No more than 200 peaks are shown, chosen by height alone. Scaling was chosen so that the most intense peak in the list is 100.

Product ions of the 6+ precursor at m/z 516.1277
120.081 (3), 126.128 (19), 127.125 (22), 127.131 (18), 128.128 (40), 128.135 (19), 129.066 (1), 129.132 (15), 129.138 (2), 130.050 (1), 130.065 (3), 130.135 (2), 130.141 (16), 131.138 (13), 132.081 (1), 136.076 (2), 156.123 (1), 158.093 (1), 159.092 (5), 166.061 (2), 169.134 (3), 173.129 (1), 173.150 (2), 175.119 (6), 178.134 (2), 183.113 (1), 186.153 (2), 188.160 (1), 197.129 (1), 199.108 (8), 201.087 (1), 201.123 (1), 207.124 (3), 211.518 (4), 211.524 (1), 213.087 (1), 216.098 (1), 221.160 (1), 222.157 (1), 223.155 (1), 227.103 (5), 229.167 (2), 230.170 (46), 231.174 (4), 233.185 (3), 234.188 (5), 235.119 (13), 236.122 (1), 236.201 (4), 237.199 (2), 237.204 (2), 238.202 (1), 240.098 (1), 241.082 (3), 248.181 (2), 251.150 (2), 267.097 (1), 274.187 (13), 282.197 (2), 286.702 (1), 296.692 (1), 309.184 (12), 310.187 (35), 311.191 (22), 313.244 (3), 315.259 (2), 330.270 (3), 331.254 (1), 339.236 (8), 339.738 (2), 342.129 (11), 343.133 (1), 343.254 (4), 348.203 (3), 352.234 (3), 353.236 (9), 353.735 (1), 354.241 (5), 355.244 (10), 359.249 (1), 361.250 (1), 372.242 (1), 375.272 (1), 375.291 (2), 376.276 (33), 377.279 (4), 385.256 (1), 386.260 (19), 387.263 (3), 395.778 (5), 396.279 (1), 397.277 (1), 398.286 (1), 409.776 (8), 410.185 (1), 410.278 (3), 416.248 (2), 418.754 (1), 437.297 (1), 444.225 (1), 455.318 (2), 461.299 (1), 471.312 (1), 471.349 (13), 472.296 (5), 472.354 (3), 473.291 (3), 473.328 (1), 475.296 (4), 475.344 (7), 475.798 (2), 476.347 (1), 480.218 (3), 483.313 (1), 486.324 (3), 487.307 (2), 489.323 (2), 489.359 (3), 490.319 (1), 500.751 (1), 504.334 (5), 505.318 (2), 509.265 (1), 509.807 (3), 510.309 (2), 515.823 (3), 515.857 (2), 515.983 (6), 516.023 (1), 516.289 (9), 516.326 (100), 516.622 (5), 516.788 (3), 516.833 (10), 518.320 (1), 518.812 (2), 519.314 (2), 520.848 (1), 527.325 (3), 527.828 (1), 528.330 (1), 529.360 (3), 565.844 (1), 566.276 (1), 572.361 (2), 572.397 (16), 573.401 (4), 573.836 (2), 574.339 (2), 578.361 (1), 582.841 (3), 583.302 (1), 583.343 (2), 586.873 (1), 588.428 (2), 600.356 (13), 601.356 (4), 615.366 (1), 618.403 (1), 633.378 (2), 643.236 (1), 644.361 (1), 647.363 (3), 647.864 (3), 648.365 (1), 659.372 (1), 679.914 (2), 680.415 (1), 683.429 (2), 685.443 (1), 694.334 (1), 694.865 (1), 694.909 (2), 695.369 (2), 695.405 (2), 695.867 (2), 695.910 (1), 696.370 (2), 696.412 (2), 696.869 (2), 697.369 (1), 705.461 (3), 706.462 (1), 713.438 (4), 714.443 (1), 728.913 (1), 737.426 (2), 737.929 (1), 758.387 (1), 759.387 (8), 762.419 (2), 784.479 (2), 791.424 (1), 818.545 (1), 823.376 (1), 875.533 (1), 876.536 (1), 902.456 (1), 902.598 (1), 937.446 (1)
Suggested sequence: IK(+229.16)PHLMSQEVPEDWDK(+229.16)QPVK(+229.16)
Confidence: 0.99
Could also be: nothing close
Modified residues: a TMT 6/10/11-plex tag on K2, a TMT 6/10/11-plex tag on K16 and a TMT 6/10/11-plex tag on K20 | Molecular formula: C132[13C]12H230N31[15N]3O38S | Error: +2.6 ppm | Explained intensity: 42% | Backbone bonds with an ion: 14 of 19 | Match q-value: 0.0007 | From protein: Protein disulfide-isomerase (P4hb, P09103) | Species: Mus musculus | Precursor neutral mass: 3090.723 Da | Residues the ladder does not order: I1-K2, P3-H4, V10-E12, K16-Q17
Marked peaks:
376.28 → y1
475.34 → y2
572.40 → y3
286.70 → y3²⁺
529.36 → y5²⁺
586.87 → y6²⁺
679.91 → y7²⁺
737.43 → y8²⁺
471.35 → b2
705.46 → b4
353.24 → b4²⁺
818.55 → b5
409.78 → b5²⁺
475.30 → b6²⁺
518.81 → b7²⁺
582.84 → b8²⁺
647.36 → b9²⁺
359.25 → y1-NH3
683.43 → y4-NH3
520.85 → y5-NH3²⁺
578.36 → y6-NH3²⁺
728.91 → y8-NH3²⁺
509.81 → b7-H2O²⁺
573.84 → b8-H2O²⁺
342.13 → internal-PED
348.20 → internal-PHL
566.28 → internal-PHLMS
643.24 → internal-PEDWD
659.37 → internal-WDK(+229.16)
694.33 → internal-PHLMSQ
159.09 → imm. W
230.17 → tag ion
126.13 → tag reporter
127.13 → tag reporter
127.13 → tag reporter
128.13 → tag reporter
128.14 → tag reporter
129.13 → tag reporter
129.14 → tag reporter
130.14 → tag reporter
130.14 → tag reporter
131.14 → tag reporter
231.17 → tag ion 13C
343.13 → internal-PED 13C
353.74 → b4²⁺ 13C
377.28 → y1 13C
410.28 → b5²⁺ 13C
472.35 → b2 13C
475.80 → b6²⁺ 13C
476.35 → y2 13C
510.31 → b7-H2O²⁺ 13C
519.31 → b7²⁺ 13C
573.40 → y3 13C
574.34 → b8-H2O²⁺ 13C
583.34 → b8²⁺ 13C
647.86 → b9²⁺ 13C
648.37 → b9²⁺ 13C2
680.42 → y7²⁺ 13C
706.46 → b4 13C
737.93 → y8²⁺ 13C

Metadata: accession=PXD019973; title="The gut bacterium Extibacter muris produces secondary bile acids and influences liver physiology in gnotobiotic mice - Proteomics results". The sample material stems from Mus musculus. Digestion protease: trypsin. Spectra were acquired on Q Exactive HF.